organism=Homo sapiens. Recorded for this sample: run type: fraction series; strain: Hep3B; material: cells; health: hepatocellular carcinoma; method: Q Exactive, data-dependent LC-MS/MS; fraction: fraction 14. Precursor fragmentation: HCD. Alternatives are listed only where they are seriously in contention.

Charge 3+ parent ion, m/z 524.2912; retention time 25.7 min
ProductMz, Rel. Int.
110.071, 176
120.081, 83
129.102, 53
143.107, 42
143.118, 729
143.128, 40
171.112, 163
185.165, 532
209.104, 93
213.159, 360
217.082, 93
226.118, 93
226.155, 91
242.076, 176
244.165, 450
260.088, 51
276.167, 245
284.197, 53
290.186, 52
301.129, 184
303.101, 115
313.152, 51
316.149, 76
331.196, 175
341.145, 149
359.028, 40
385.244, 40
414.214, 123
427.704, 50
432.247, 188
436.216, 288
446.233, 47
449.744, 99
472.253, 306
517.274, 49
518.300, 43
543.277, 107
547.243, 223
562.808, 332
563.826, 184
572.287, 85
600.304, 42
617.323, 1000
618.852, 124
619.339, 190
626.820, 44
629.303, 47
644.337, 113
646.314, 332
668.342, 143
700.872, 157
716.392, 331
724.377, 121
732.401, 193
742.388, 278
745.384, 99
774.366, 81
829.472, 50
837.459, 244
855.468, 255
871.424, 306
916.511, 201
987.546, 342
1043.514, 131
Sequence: GLIYHASLVGQTSPK
Posterior probability: 0.99
Mods: none; Molecular formula: C71H115N19O21; Mass error: +0.2 ppm; Share of listed intensity explained: 61%; Cleavages seen: 11 of 14; From protein: Nucleolar protein 58 (NOP58, Q9Y2X3); Protein positions: 339-353; Organism: Homo sapiens; Order not shown by the fragments: G1-L2, G10-Q11, P14-K15
Matched peaks: y2 at 244.165; y3 at 331.196; y4 at 432.247; y6 at 617.323; y7 at 716.392; y8 at 829.472; y9 at 916.511; y10 at 987.546; y11(2+) at 562.808; y12(2+) at 644.337; y13(2+) at 700.872; b2 at 171.112; b3 at 284.197; b7 at 742.388; b8 at 855.468; y1-H2O at 129.102; y2-H2O at 226.155; y5-NH3 at 543.277; y6-NH3 at 600.304; b7-H2O at 724.377; b8-H2O at 837.459; a2 at 143.118; LV-CO internal at 185.165; HA internal at 209.104; LV internal at 213.159; YH internal at 301.129; IYH internal at 414.214; H immonium at 110.071